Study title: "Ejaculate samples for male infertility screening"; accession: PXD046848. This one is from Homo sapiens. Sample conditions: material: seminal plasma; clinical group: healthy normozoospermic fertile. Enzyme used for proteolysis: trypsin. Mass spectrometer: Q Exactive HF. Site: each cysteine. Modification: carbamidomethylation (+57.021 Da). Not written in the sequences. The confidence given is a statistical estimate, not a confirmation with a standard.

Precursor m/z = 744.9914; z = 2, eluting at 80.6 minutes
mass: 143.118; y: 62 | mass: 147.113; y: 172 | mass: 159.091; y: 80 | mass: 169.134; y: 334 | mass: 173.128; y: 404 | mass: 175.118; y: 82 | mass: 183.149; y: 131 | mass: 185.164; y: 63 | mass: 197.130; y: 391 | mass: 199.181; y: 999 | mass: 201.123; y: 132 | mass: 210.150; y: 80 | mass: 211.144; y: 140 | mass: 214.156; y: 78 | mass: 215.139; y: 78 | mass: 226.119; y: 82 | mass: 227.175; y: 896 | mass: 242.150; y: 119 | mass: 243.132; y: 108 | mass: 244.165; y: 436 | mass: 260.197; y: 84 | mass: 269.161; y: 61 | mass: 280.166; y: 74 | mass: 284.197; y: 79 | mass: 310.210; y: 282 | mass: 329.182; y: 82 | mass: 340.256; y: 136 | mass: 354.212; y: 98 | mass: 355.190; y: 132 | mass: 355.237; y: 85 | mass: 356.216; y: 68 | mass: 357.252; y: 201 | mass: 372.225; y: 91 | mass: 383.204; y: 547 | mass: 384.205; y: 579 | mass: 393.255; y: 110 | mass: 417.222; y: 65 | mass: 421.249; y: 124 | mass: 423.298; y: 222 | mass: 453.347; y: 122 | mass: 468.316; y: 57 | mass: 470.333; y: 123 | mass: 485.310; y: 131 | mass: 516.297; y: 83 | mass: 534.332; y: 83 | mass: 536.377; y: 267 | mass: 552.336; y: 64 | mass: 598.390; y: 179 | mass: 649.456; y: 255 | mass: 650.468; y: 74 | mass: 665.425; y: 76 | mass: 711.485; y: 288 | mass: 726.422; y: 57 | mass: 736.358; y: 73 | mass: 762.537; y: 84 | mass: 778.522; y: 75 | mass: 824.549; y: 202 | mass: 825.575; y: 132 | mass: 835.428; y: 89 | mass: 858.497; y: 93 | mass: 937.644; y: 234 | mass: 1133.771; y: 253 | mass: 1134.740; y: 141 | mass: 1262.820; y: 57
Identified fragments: 147.113 -> y1 +K, 244.165 -> y2 +P, 372.225 -> y3 +Q, 485.310 -> y4 +L, 598.390 -> y5 +L, 711.485 -> y6 +L, 824.549 -> y7 +L, 937.644 -> y8 +L, 1133.771 -> y10 +PV, 1262.820 -> y11 +E, 227.175 -> b2 +IL, 356.216 -> b3 +E, 552.336 -> b5 +PV, 665.425 -> b6 +L, 778.522 -> b7 +L, 354.212 -> y3-18, 534.332 -> b5-18, 199.181 -> a2, 310.210 -> PVL internal, 355.237 -> LLQ internal, 423.298 -> PVLL internal, 453.347 -> LLLL internal, 468.316 -> LLLQ internal, 536.377 -> PVLLL internal
Candidates:
1. ILEPVLLLLLQPK, 99%
PTMs: none
Formula: C73H129N15O17
Calculated monoisotopic mass: 1487.9691 Da
Share of listed intensity explained: 48%
From protein: Protein DOP1B (DOP1B, Q9Y3R5)
Protein's organism: Homo sapiens
Measured neutral mass: 1487.968 Da